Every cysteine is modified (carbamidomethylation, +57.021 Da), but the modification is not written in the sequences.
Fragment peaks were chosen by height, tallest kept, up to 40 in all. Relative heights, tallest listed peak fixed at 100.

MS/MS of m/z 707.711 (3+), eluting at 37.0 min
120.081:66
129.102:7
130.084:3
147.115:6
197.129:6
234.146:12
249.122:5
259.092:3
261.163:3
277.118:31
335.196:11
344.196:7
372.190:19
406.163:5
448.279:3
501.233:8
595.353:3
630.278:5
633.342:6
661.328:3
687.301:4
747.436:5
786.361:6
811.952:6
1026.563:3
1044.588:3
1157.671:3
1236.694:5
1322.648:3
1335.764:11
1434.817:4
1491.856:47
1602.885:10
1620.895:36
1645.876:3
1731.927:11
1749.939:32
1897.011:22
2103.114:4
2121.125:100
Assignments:
y1+ 147.115
y2+ 234.146
y3+ 335.196
y4+ 448.279
y5+ 595.353
y10+ 1236.694
y11+ 1335.764
y12+ 1434.817
y13+ 1491.856
y14+ 1620.895
y15+ 1749.939
y16+ 1897.011
b3+ 372.190
b4+ 501.233
b5+ 630.278
b6+ 687.301
b7+ 786.361
y1-H2O+ 129.102
y1-NH3+ 130.084
y14-H2O+ 1602.885
y15-H2O+ 1731.927
a2+ 197.129
a3+ 344.196
precursor+ 2121.125
internal FE-CO 249.122
internal EE 259.092
internal FE 277.118
internal FEE 406.163
immonium F 120.081
Putative peptide: (pyro)-QLFEEGVVKREDLFITSK - 0.99
Calculated monoisotopic mass: 2120.1154 Da; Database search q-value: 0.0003; Residues the ladder does not order: Q1-L2, K9-L13

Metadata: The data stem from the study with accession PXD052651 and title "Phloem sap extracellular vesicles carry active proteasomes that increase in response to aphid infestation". The specimen is from Cucumis melo var. momordica. Experimental condition: material: phloem sap extracellular vesicles. The digestion used trypsin. Acquisition instrument: TripleTOF 5600.